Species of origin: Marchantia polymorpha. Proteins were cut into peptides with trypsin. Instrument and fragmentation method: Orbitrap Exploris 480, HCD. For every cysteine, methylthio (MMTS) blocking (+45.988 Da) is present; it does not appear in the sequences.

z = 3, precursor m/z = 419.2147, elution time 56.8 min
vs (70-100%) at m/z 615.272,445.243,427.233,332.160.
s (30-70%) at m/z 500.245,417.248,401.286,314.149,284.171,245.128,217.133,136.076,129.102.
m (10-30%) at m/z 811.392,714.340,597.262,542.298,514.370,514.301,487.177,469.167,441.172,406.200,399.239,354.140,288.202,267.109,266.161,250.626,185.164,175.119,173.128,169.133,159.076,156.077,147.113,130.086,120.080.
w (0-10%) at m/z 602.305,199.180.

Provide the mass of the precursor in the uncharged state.
1254.622 Da, from (m/z − 1.00728) × 3.

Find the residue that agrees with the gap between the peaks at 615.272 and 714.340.
That is a gap of 99.068, so it matches valine (V) (residue mass 99.068).

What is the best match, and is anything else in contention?
PFSLPVDSEHK
Confidence: 99%

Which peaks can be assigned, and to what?
120.080 (immonium F), 129.102 (y1-H2O), 130.086 (y1-NH3), 147.113 (y1), 217.133 (a2), 245.128 (b2), 250.626 (y4++), 266.161 (y2-H2O), 267.109 (EH internal), 284.171 (y2), 314.149 (b3-H2O), 332.160 (b3), 354.140 (SEH internal), 406.200 (y7++), 417.248 (a4), 427.233 (b4-H2O), 445.243 (b4), 469.167 (DSEH internal), 500.245 (y4), 514.301 (a5), 542.298 (b5), 597.262 (y5-H2O), 615.272 (y5), 714.340 (y6), 811.392 (y7)

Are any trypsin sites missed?
There are none.

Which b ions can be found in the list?
b2, b3, b4 and b5.

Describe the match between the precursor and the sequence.
The theoretical m/z is 419.2154, which gives an error of -1.7 ppm.